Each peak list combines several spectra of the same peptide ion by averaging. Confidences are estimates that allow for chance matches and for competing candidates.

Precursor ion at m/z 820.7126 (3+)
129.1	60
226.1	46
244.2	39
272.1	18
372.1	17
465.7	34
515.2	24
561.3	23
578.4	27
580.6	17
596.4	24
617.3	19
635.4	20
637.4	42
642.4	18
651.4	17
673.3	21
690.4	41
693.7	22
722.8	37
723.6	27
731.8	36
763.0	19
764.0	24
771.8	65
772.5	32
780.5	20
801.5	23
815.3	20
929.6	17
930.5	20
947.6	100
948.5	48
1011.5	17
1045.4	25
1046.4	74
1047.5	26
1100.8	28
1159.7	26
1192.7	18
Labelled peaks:
y1-18 129.1
b2-18 226.1
b2 244.2
b3 372.1
y4 561.3
b11-18^2+ 578.4
y9^2+ 580.6
y10-18^2+ 635.4
b12-18^2+ 642.4
b12^2+ 651.4
y5 690.4
y13^2+ 780.5
y6-18 801.5
y7-17 930.5
y7 947.6
y7 13C 948.5
b9-18 1011.5
y18^2+ 1045.4
y8 1046.4
y8 13C 1047.5
y9 1159.7
Possible identities:
1) DKQDEGNNQSGQLVQEEEREK (prob. 0.99)
Mods: none | Elemental formula: C97H158N32O43 | Residues whose order the peaks leave open: D1-K2, D4-N8, Q9-Q12, Q15-E16, E18-K21

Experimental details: The sample is from Zea mays. Ion dissociation was performed by HCD. Low-resolution MS/MS; allow 0.5 m/z on fragment masses.